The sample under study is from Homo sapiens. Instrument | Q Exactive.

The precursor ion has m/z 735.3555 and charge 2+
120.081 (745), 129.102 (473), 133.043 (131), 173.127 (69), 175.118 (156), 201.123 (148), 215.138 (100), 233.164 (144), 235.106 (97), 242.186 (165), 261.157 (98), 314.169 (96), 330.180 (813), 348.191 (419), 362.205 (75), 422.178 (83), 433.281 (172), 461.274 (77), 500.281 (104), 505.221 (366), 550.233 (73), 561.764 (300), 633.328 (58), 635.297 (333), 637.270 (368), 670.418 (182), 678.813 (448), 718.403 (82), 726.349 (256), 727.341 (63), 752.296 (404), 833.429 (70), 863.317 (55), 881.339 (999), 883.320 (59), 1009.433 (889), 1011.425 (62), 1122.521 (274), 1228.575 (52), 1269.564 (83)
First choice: LSFLKEDSQSC[Carbamidomethyl]R
Confidence: confident, 99%
Elemental formula: C61H100N18O22S
Monoisotopic mass: 1468.6980 Da
Error: -1.1 ppm
From protein: MMS19 nucleotide excision repair protein homolog (MMS19, Q96T76)
Taxon: Homo sapiens
Peak assignments: {"y_7": 881.339, "y_8": 1009.433, "b_3-H2O": 330.180, "imm F": 120.081, "y_11^2": 678.813, "b_3": 348.191, "y_6": 752.296, "y_5": 637.270, "y_8^2": 505.221, "y_10^2": 635.297, "y_9^2": 561.764, "y_9": 1122.521, "prec-H2O^2": 726.349, "a_4": 433.281, "int LK": 242.186, "y_1": 175.118, "b_2": 201.123, "int FL-CO": 233.164, "imm C(cam)": 133.043, "int FL": 261.157, "int SF": 235.106, "y_3": 422.178, "b_4": 461.274, "y_4": 550.233, "a_2": 173.127}